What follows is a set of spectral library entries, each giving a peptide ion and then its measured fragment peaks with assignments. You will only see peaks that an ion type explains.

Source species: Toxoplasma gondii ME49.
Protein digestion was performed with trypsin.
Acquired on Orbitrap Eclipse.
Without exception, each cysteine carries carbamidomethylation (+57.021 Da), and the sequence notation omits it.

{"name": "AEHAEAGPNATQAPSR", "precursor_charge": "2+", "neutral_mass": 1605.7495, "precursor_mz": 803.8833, "mz_array": [1269.621,1248.563,1198.583,1180.571,1177.524,1069.539,998.502,941.481,703.843,694.837,666.286,659.345,609.264,581.268,558.300,538.227,510.232,430.241,409.183,381.188,359.204,338.146,320.135,209.103,175.118,110.071], "intensity_array": [750,67,786,62,51,793,1000,469,621,64,141,101,271,60,55,368,53,91,340,75,137,552,178,135,144,188], "ann": ["y13","b13","y12","y12-H2O","b12","y11","y10","y9","y14^2+","y14-H2O^2+","b7","y6","b6","a6","y5","b5","a5","y4","b4","a4","y3","b3","b3-H2O","int HA","y1","Imm-H"]}
Chance of being right: 0.99

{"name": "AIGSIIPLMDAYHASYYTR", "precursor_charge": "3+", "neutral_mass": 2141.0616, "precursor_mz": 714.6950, "mz_array": [1588.723,1587.719,1491.671,1490.655,1377.583,1246.545,1131.516,1060.482,897.422,850.911,794.870,794.368,785.367,760.364,745.846,623.785,566.269,528.249,457.212,449.216,442.267,439.231,424.257,414.273,342.184,329.183,311.172,258.146,242.150,240.135,227.176,211.144,201.123,199.180,185.129,183.149,175.119,157.134,136.076,110.071], "intensity_array": [565,513,77,64,187,226,217,239,358,182,1000,861,56,286,56,37,35,54,139,35,84,57,117,51,44,149,210,185,102,377,46,193,34,59,204,146,73,636,57,43], "ann": ["y13 13C","y13","y12 13C","y12","y11","y10","y9","y8","y7","y14^2+","y13^2+ 13C","y13^2+","y13-H2O^2+","y6","y12^2+","y10^2+","y9^2+","int PLMDA","int PLMD","y7^2+","b5","y3","b5-H2O","a5","int PLM","b4","b4-H2O","int IGS","b3","int IGS-H2O","int II","int IP","int SI","int II-CO","b2","int IP-CO","y1","a2","Imm-Y","Imm-H"]}
Chance of being right: 0.99

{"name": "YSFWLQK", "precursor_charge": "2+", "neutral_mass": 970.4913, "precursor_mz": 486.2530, "mz_array": [808.441,721.407,574.340,534.275,421.189,388.258,334.156,306.160,275.173,258.146,257.161,251.103,242.151,223.108,159.092,147.113,136.076,130.086,129.102,120.081,101.071,86.096,84.081,84.044], "intensity_array": [312,243,136,44,109,144,78,41,127,103,75,76,65,234,145,152,1000,97,198,276,55,468,158,37], "ann": ["y6","y5","y4","int SFWL","int SFW","y3","int FW","int FW-CO","y2","y2-NH3","y2-H2O","b2","int LQ","a2","Imm-W","y1","Imm-Y","y1-NH3","y1-H2O","Imm-F","Imm-Q","Imm-L/I","Imm-K-NH3","Imm-Q-NH3"]}
Chance of being right: 0.99

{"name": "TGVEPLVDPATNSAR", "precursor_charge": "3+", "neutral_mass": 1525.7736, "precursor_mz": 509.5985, "mz_array": [930.454,831.391,811.416,716.367,698.358,696.397,619.314,601.307,597.323,569.327,548.277,531.251,484.240,447.230,430.203,425.239,387.187,369.176,358.687,349.682,333.187,310.213,301.155,258.144,240.134,229.117,215.102,211.143,201.124,183.149,175.118,169.096,159.075,141.102], "intensity_array": [82,220,152,1000,160,64,435,73,313,74,728,44,109,210,42,381,180,59,311,182,68,48,48,213,41,52,73,251,76,155,152,82,102,73], "ann": ["y9","y8","b8","y7","y7-H2O","b7","y6","y6-H2O","b6","a6","y5","y5-NH3","b5","y4","y4-NH3","int PLVD","b4","b4-H2O","y7^2+","y7-H2O^2+","y3","int PLV","y6-H2O^2+","b3","b3-H2O","int VE","int VD","int PL","int VE-CO","int PL-CO","y1","int PA","b2","int PA-CO"]}
Chance of being right: 0.99

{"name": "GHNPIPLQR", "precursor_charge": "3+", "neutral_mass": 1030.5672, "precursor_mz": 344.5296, "mz_array": [513.314,496.288,416.262,406.183,399.235,389.158,339.203,309.131,303.178,292.105,291.120,286.151,242.150,211.144,195.088,183.149,175.119,167.093,158.092,112.087,110.071,101.071,86.096,84.044], "intensity_array": [930,110,132,188,50,57,74,587,101,84,309,154,64,100,672,271,588,86,125,58,161,72,1000,94], "ann": ["y4","y4-NH3","y3","b4","y3-NH3","b4-NH3","int PLQ","b3","y2","b3-NH3","b3-H2O","y2-NH3","int LQ","int PI","b2","int PI-CO","y1","a2","y1-NH3","Imm-R-NH3","Imm-H","Imm-Q","Imm-L/I","Imm-Q-NH3"]}
Chance of being right: 0.99